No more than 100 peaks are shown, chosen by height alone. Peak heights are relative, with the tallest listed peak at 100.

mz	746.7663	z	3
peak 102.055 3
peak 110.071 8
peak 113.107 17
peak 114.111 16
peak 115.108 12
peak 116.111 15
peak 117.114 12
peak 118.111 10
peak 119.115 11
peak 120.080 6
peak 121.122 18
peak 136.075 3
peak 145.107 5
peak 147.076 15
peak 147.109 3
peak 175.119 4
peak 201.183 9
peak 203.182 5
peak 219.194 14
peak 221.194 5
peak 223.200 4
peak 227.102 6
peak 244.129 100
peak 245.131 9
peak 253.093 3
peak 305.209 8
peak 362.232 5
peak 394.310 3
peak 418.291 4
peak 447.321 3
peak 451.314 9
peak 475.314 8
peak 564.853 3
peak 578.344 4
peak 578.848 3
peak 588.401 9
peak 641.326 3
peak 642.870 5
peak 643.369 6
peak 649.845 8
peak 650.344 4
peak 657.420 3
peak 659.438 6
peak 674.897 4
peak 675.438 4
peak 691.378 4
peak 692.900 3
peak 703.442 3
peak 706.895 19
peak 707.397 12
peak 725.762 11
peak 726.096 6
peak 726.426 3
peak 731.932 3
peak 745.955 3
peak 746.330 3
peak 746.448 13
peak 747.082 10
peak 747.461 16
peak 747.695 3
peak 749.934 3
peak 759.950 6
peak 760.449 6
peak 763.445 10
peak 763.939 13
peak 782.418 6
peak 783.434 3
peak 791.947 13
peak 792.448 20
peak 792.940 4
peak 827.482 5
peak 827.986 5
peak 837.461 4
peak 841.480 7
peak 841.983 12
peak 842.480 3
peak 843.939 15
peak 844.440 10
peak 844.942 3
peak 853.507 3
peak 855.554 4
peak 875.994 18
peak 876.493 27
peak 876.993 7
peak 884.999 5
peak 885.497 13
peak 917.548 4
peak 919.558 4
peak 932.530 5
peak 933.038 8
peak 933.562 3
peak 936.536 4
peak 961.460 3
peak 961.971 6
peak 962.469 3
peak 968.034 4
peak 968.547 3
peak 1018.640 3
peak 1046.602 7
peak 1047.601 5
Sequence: (+304.21)-GILALM(+15.99)VHEQLGVSLLPQ
Match probability: 99%
PTMs: an iTRAQ 8-plex tag on the N-terminus and oxidation on M6 | Monoisotopic mass: 2237.2760 Da | Explained intensity: 61% | Bonds covered: 14 of 17 | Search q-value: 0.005 | Neutral mass: 2237.277 Da | Cleavage: one end was not made by the enzyme | Order not shown by the fragments: L5-M6, V7-H8
Fragment ions:
* 102.055 = imm. E
* 110.071 = imm. H
* 113.107 = reporter ion
* 114.111 = reporter ion
* 115.108 = reporter ion
* 116.111 = reporter ion
* 117.114 = reporter ion
* 118.111 = reporter ion
* 119.115 = reporter ion
* 121.122 = reporter ion
* 147.076 = y1
* 227.102 = y2-NH3
* 244.129 = y2
* 245.131 = y2+i
* 305.209 = tag ion
* 362.232 = b1
* 447.321 = a2
* 475.314 = b2
* 578.344 = b8²⁺
* 578.848 = b8²⁺+i
* 588.401 = b3
* 642.870 = b9²⁺
* 643.369 = b9²⁺+i
* 659.438 = b4
* 706.895 = b10²⁺
* 707.397 = b10²⁺+i
* 763.445 = b11²⁺
* 783.434 = b12-NH3²⁺
* 791.947 = b12²⁺
* 792.448 = b12²⁺+i
* 841.480 = b13²⁺
* 841.983 = b13²⁺+i
* 842.480 = b13²⁺+2i
* 855.554 = b6-CH4SO
* 875.994 = b14-H2O²⁺
* 876.493 = b14-NH3²⁺
* 876.993 = b14-NH3²⁺+i
* 884.999 = b14²⁺
* 919.558 = b6
* 932.530 = b15-H2O²⁺
* 933.038 = b15-NH3²⁺
* 936.536 = y9-H2O
* 1046.602 = b17²⁺

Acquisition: Derived from Phaeodactylum tricornutum. Sample details: material: cells. Digestion enzyme: trypsin. Mass spectrometer: LTQ Orbitrap Velos.